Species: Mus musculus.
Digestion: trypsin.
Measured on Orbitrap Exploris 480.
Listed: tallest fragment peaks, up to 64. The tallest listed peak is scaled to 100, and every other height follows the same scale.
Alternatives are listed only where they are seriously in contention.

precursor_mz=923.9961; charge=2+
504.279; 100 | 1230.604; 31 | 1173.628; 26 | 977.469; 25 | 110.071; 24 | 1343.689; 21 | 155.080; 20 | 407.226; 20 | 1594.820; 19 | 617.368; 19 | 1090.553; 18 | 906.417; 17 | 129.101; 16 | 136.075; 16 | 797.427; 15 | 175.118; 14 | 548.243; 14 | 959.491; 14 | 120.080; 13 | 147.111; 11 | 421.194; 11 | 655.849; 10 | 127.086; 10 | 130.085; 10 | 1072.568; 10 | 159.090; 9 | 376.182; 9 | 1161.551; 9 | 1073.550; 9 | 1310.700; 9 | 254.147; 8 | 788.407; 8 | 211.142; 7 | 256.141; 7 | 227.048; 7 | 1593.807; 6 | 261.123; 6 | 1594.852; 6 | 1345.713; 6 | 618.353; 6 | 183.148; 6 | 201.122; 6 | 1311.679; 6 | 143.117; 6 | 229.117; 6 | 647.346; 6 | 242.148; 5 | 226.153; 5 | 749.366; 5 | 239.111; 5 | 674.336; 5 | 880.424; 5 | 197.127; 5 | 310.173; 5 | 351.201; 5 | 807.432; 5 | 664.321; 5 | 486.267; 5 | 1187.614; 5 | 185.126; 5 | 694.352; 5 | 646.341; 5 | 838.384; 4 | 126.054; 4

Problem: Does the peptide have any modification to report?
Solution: The answer is no.

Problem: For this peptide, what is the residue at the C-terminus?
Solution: Lysine, symbol K.

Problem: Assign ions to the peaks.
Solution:
mz,ion
147.111,y_1 +K
310.173,y_2 +Y
407.226,y_3 +P
504.279,y_4 +P
617.368,y_5 +L
1173.628,y_10
1310.700,y_11 +H
655.849,y_11^2+
1593.807,y_13 +PW
797.427,y_13^2+
155.080,b_2 +GP
254.147,b_3 +V
351.201,b_4 +P
674.336,b_6 +WH
1230.604,b_11
1343.689,b_12 +L
129.101,y_1-H2O
130.085,y_1-NH3
486.267,y_4-H2O
647.346,y_11-NH3^2+
788.407,y_13-H2O^2+
127.086,a_2
226.153,a_3
646.341,a_6
183.148,int LP-CO
197.127,int PV
201.122,int LD-CO
211.142,int LP
229.117,int LD
239.111,int HT
261.123,int PY
421.194,int PWH
749.366,int PWHTIN
110.071,immonium H
136.075,immonium Y
159.090,immonium W

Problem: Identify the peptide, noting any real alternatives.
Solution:
1) GPVPWHTINLDLPPYK (99%)

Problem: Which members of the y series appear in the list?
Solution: y1, y2, y3, y4, y5, y10, y11 and y13.

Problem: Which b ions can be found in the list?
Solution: b2, b3, b4, b6, b11 and b12.

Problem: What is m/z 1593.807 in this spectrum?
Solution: At m/z 1593.807: y_13, corresponding to the last 13 residues (PWHTINLDLPPYK), charge 1+.